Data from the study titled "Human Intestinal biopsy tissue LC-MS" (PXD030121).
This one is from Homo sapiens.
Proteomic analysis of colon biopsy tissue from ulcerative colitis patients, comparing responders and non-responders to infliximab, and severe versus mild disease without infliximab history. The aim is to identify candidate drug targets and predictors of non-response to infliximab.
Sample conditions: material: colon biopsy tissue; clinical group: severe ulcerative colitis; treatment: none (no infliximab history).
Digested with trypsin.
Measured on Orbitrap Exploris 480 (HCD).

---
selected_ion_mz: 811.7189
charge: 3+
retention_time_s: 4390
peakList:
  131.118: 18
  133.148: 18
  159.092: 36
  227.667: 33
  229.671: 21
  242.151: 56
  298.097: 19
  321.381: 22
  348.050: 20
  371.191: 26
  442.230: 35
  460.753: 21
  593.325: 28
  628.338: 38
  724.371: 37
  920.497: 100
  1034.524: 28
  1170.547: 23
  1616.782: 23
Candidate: LQEAPSSSPDSWNNPVMMTLTK
Assignment confidence: 90%
Chemical formula: C104H165N27O36S2; Precursor error: -0.1 ppm; Matched intensity: 61%; Source protein: cGMP-inhibited 3',5'-cyclic phosphodiesterase 3A (PDE3A, Q14432); Protein's organism: Homo sapiens; Measured neutral mass: 2432.135 Da; Order taken from the database: L1-Q2, P5-N13, P15-V16, M18-K22
Peak annotations: 920.497 -> y_8, 242.151 -> b_2, 724.371 -> y_6, 159.092 -> imm W, 442.230 -> b_4, 1034.524 -> y_9, 593.325 -> y_5, 371.191 -> b_3, 460.753 -> y_8++